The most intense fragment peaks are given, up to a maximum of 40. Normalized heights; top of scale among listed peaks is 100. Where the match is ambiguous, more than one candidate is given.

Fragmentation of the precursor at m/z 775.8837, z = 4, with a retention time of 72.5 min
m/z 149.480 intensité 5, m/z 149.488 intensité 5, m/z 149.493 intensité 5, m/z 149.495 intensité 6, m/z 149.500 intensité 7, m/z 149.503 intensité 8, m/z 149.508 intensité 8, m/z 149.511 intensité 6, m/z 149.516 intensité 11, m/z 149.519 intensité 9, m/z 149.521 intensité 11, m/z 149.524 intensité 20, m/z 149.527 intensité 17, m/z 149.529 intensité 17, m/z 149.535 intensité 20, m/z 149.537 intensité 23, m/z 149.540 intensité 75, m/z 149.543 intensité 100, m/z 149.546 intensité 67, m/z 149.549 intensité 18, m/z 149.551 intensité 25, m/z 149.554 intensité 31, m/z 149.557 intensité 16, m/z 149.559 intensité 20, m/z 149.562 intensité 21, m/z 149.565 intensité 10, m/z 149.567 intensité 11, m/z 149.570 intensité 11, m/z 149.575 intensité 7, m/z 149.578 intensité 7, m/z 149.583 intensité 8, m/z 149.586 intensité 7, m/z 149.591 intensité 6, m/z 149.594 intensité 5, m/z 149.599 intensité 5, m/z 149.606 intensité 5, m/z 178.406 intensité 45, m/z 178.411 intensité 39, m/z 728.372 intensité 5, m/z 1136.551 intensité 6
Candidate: QPIRENDDQVLSASNPTVFNFYNYLR
ID confidence: weak
Alternatives: n/a
Peaks accounted for:
728.37  y5
1136.55  y8

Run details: Sample organism: Homo sapiens. The sample: strain: U2OS; material: cells; genotype: DMXL1-mNeonGreen tagged; extract: anti-mNeonGreen immunoprecipitate, DSSO cross-linked peptides. Digestion: trypsin. Setup: Orbitrap Fusion Lumos, HCD.